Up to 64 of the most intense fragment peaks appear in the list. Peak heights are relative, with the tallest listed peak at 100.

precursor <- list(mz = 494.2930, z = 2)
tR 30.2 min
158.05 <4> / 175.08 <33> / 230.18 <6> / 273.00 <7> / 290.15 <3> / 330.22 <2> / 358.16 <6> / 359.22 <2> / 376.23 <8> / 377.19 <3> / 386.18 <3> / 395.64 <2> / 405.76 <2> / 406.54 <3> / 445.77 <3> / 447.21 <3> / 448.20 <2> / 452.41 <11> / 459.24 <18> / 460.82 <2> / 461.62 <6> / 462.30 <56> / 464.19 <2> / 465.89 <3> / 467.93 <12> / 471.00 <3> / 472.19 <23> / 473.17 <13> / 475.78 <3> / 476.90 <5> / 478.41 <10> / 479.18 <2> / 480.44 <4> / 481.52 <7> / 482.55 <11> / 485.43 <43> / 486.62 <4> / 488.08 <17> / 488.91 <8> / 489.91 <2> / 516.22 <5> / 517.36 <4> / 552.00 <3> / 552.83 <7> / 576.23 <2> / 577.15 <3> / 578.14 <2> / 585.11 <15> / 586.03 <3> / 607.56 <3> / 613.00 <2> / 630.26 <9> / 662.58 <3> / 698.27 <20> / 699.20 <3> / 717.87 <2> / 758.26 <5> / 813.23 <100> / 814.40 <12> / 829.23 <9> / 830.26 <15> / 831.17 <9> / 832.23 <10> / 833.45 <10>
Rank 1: (tmt)-QSASPLR, 50%
Neutral mass: 986.571 Da
Matched peaks: b6 (813.23); precursor-H2O^2+ (485.43); y1 (175.08); y4 (472.19); a3 (488.08); b4-H2O (585.11); b6 iso1 (814.40); y6 (630.26); b1 (358.16); b3 (516.22); y1-NH3 (158.05); b4-H2O iso1 (586.03); b1 iso1 (359.22); a1 (330.22)

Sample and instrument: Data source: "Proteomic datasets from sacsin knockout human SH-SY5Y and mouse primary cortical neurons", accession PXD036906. The sample under study is from Mus musculus. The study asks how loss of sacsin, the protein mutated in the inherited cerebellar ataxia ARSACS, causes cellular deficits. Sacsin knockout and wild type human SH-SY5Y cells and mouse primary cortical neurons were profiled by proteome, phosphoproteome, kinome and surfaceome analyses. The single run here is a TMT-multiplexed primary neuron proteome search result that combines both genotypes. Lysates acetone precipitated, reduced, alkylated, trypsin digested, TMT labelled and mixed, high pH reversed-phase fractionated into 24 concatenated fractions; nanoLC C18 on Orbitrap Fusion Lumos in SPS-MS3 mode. Proteolysis was carried out with trypsin. Fragmentation | CID. Expect fragment mass errors of up to 0.5 m/z.